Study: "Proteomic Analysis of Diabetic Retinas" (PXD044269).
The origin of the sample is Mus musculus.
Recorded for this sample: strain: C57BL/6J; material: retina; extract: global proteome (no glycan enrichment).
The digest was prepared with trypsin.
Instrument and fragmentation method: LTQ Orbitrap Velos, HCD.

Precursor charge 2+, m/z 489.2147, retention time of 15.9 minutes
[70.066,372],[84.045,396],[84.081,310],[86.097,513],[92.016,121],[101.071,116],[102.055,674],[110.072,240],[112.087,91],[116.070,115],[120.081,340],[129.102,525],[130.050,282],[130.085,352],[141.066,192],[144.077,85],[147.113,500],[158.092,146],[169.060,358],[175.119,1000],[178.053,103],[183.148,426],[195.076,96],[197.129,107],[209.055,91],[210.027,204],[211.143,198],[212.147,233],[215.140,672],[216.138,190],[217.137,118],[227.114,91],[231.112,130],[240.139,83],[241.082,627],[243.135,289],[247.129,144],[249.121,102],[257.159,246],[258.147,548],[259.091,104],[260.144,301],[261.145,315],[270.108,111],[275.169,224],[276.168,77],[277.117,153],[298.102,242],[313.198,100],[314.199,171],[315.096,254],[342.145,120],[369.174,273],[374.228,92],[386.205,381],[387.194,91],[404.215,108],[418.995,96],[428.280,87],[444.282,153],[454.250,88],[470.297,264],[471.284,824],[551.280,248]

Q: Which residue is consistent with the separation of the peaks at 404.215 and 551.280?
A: The gap comes to 147.065. The residue that fits is phenylalanine (F), residue mass 147.068.

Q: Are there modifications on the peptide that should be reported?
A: Yes, report cyclisation to pyroglutamate on the N-terminus.

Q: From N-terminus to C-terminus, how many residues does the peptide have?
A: 8 residues in total.

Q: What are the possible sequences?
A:
1. [Gln->pyro-Glu]-QGEEFEQK, very high, 99%

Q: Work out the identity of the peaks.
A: {"a1": 84.045, "immonium K-NH3": 84.081, "immonium Q": 101.071, "immonium E": 102.055, "immonium F": 120.081, "y1-H2O": 129.102, "y1-NH3": 130.085, "a2": 141.066, "y1": 147.113, "b2": 169.060, "y2-H2O": 257.159, "y2-NH3": 258.147, "a3": 270.108, "y2": 275.169, "b3": 298.102, "y3-H2O": 386.205, "y3": 404.215, "y4": 551.280}